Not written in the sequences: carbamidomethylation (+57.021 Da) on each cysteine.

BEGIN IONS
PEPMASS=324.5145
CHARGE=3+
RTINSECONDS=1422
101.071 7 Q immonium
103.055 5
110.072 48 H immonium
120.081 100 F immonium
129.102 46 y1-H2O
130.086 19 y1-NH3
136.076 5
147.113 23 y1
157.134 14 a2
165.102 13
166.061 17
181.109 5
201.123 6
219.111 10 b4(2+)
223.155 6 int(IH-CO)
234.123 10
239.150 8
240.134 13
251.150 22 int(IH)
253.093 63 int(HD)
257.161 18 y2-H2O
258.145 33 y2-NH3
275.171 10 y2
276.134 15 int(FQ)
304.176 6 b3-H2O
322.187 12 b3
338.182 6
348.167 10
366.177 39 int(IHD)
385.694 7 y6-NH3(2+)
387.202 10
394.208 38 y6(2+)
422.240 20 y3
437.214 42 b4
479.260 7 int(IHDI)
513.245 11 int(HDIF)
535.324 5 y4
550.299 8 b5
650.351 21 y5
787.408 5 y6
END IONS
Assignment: AIHDIFQK (secure)
Modified residues: none
Monoisotopic mass: 970.5236 Da
Explained intensity: 86%
Backbone bonds with an ion: 6 of 7
Protein match: Centromere-associated protein E (CENPE, Q02224)
Observed mass: 970.522 Da

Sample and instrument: Sample source (organism): Homo sapiens. The sample: strain: HEK293; material: cells; extract: total proteome; method: SILAC labelling; fraction: 10. Protease for the digest: trypsin. The technique used to fragment the peptides was HCD.